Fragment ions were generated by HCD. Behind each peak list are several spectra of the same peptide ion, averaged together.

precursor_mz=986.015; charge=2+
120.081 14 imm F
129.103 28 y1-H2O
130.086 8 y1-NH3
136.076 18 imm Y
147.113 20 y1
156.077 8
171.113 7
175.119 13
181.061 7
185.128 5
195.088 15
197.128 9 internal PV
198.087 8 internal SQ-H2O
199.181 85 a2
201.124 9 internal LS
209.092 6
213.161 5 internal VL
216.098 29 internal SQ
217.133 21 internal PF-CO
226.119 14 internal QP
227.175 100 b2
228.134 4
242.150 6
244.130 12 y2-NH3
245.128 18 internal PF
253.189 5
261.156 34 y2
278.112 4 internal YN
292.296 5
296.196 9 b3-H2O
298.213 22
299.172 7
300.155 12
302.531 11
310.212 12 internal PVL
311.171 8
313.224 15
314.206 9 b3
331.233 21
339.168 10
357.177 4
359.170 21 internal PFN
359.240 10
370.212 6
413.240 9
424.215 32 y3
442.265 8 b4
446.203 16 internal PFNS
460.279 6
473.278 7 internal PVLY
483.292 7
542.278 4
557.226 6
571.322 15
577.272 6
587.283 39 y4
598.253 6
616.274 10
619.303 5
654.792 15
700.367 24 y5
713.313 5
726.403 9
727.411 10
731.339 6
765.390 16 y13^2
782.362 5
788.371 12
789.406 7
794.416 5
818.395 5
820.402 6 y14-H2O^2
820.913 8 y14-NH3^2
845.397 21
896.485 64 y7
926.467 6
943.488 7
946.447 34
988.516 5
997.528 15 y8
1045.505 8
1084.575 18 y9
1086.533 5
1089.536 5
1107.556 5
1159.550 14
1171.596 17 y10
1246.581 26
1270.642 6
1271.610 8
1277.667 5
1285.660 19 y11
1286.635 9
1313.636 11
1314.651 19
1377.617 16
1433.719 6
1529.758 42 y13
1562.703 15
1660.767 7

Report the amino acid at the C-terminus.
K, lysine.

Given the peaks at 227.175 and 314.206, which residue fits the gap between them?
The interval measures 87.031 and matches serine (S), residue mass 87.032.

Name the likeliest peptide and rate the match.
LLSQPFNSSTPVLYYNK
Certainty: 99%